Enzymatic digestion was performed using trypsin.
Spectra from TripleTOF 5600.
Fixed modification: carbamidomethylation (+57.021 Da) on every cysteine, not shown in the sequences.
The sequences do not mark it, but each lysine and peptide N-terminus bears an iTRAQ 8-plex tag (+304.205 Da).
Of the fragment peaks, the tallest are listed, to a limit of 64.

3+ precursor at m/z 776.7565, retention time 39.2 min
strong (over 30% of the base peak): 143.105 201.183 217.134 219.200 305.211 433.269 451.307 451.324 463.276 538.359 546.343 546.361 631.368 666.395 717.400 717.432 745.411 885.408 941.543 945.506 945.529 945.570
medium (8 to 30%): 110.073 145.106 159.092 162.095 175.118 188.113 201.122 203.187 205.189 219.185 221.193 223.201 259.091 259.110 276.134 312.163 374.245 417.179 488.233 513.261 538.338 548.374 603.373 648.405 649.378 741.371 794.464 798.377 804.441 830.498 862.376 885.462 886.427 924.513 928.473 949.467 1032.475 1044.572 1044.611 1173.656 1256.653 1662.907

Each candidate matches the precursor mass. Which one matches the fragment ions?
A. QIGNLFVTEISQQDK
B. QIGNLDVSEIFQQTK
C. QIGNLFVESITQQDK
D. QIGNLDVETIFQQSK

Candidate D.

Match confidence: very strong, 99%
Interpreted peaks: {"433.269": "b(1)", "451.324": "y(1)", "538.359": "y(2)", "546.361": "b(2)", "603.373": "b(3)", "648.405": "y(3)-H2O", "649.378": "y(3)-NH3", "717.432": "b(4)", "794.464": "y(4)", "830.498": "b(5)", "924.513": "y(5)-NH3", "941.543": "y(5)", "945.529": "b(6)", "1044.611": "b(7)", "1173.656": "b(8)", "1662.907": "b(12)"}